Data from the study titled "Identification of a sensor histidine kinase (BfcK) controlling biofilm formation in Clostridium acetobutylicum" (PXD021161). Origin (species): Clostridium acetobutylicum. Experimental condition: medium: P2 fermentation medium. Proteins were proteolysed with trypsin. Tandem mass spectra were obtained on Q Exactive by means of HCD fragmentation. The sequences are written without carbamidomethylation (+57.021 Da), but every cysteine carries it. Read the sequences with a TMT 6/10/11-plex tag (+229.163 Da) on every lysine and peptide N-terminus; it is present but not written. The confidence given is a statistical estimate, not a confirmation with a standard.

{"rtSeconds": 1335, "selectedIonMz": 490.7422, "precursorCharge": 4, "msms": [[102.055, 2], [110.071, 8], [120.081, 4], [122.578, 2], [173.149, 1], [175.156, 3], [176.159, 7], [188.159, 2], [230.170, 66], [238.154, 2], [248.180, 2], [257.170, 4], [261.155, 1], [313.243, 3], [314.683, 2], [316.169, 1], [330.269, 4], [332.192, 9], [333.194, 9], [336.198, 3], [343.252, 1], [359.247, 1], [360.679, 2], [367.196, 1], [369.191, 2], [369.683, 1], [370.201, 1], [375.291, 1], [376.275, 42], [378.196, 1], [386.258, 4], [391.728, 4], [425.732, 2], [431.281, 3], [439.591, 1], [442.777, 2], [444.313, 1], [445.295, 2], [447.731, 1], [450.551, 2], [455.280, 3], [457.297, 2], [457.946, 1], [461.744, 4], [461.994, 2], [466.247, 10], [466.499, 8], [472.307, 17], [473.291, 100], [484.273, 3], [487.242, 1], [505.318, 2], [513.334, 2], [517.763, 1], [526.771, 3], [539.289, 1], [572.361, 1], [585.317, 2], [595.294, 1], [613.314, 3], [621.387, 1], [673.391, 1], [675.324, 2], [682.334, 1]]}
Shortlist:
1. LNFS(+79.97)HGTHEDHK (55%)
2. LNFSHGT(+79.97)HEDHK (40%)
Protein match: Pyruvate kinase (pykA, Q97K83) | Protein's organism: Clostridium acetobutylicum | Precursor neutral mass: 1958.940 Da
Assigned peaks for the first candidate: 102.055 imm(E), 110.071 imm(H), 120.081 imm(F), 230.170 intact tag, 257.170 y2²⁺, 314.683 y3²⁺, 343.252 b1, 359.247 y1-NH3, 370.201 y4-H2O²⁺, 376.275 y1, 447.731 y5²⁺, 457.297 b2, 466.247 precursor-H3PO4⁴⁺, 466.499 precursor-H3PO4⁴⁺ 13C, 513.334 y2, 517.763 y7-H2O²⁺, 526.771 y7²⁺, 595.294 y8²⁺, 673.391 b4-H3PO4, 675.324 b10-H3PO4²⁺